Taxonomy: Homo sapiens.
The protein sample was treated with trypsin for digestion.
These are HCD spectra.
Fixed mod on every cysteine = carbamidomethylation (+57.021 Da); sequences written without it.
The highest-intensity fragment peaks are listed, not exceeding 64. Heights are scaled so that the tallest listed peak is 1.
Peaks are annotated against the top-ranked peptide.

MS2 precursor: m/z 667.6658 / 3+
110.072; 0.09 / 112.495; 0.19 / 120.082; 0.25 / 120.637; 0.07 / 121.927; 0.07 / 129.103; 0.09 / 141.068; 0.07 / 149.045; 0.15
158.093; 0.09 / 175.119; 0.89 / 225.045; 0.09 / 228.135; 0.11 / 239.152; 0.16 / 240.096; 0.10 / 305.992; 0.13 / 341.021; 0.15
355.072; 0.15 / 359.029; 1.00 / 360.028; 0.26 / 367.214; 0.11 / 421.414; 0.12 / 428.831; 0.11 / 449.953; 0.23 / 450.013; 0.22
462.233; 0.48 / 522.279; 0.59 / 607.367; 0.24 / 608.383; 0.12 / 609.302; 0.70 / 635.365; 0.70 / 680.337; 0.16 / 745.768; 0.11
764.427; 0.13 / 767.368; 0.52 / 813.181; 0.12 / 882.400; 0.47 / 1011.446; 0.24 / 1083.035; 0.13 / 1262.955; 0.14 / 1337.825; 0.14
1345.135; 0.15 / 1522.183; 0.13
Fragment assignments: 175.119 (y1), 609.302 (y5), 635.365 (b5), 522.279 (b4), 767.368 (y7), 462.233 (y4), 882.400 (y8), 120.082 (immonium F), 607.367 (a5), 1011.446 (y9), 239.152 (b2-17), 680.337 (y6), 228.135 (int(NL)), 367.214 (b3-18), 110.072 (immonium H), 158.093 (y1-17)
Ranked matches:
1) VREHLQNLEN[Deamidated]SAFTADR (99%)
Modifications: deamidation on N10
Elemental formula: C84H133N27O30
Calculated mass: 1999.9712 Da
Matched intensity: 57%
Bond coverage: 9 of 16
Species: Homo sapiens
Measured neutral mass: 1999.976 Da
Residues whose order the peaks leave open: V1-H4, Q6-L8, T14-D16